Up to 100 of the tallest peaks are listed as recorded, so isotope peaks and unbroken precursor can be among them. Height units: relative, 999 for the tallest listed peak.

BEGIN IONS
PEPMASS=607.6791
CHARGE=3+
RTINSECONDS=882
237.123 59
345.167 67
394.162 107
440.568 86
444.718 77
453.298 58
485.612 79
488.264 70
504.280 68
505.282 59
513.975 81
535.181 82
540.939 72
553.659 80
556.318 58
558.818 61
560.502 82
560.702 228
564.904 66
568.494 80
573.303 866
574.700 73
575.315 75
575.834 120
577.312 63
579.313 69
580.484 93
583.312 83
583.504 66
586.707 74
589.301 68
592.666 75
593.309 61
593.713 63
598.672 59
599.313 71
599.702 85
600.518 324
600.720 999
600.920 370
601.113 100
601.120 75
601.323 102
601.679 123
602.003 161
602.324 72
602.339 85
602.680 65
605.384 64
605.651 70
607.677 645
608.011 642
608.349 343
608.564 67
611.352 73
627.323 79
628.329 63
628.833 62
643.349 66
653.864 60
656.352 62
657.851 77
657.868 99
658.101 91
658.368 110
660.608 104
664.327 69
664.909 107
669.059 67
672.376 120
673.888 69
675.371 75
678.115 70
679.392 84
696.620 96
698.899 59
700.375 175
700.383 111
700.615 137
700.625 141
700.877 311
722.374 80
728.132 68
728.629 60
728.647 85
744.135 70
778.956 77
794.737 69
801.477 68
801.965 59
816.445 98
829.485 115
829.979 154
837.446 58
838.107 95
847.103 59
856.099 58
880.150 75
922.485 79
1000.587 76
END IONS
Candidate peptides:
1) YTEVKTVTVKVPQKNS - high
Molecular formula: C81H137N21O26; Theoretical neutral mass: 1820.0044 Da; Intensity explained: 32%; Cleavages seen: 10 of 15; Organism: Mus musculus; Precursor neutral mass: 1820.015 Da; Residues whose order the peaks leave open: K5-T6, V9-K10, P12-K14, N15-S16
Peak labels:
- 237.123: a2
- 394.162: b3
- 573.303: y5
- 601.679: precursor-H2O^3
- 602.003: precursor-NH3^3
- 602.339: precursor-NH3^3 iso1
- 607.677: precursor^3
- 608.011: precursor^3 iso1
- 608.349: precursor^3 iso2
- 664.909: y12^2
- 672.376: y6
- 722.374: b6
- 778.956: y14^2
- 801.477: b14^2
- 829.485: y15^2
- 829.979: y15^2 iso1
- 922.485: b8
- 1000.587: y9

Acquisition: Taxon: Mus musculus. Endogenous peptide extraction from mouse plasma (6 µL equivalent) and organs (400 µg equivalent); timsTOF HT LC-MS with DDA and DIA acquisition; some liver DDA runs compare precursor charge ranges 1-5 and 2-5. The sample: material: liver; extract: endogenous peptide extract. The peptides were analyzed without enzymatic digestion. Which instrument? timsTOF HT.